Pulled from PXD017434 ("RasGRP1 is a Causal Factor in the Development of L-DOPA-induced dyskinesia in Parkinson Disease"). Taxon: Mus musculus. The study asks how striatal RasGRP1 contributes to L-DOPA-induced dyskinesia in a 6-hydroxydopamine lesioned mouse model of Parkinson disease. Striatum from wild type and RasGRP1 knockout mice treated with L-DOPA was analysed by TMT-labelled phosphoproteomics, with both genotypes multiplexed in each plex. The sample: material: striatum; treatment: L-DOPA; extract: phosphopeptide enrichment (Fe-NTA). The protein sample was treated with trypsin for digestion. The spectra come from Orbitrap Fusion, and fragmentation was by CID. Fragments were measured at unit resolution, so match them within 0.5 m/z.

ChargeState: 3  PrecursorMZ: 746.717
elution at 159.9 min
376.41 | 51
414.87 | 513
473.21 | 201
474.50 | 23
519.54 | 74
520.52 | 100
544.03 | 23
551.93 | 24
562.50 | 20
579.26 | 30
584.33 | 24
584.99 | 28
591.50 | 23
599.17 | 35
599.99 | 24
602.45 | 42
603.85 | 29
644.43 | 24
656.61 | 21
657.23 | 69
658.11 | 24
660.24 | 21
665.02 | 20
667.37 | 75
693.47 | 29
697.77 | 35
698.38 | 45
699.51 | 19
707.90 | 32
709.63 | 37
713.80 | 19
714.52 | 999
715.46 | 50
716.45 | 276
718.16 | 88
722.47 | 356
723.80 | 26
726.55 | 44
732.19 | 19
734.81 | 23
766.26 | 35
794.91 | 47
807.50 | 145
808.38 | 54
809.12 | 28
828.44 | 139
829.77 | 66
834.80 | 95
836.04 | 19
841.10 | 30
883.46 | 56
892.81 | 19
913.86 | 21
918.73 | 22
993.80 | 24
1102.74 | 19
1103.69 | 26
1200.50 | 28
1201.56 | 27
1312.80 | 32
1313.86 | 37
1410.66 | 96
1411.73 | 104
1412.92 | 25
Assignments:
- y1 +K(+229.16), 376.41
- y2 +P, 473.21
- y3 +E, 602.45
- y5 +PE, 828.44
- y5^2+, 414.87
- y10^2+, 716.45
- b5, 807.50
- b8 +PS(+79.97)E, 1200.50
- b10 +PL, 1410.66
- y10-98^2+, 667.37
- b8-98, 1102.74
- b8-98^2+, 551.93
- b10-98, 1312.80
- b13-98^2+, 834.80
- prec-98^3+, 714.52
- b5 13C, 808.38
- b10 13C, 1411.73
Proposed peptide: (+229.16)-SLFTEPS(+79.97)EPLPEEPK(+229.16) (98%)
Chemical formula: C93[13C]8H159N18[15N]2O34P | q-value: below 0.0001 | Residues the ladder does not order: S1-E5, P6-E8, P9-L10, P11-E12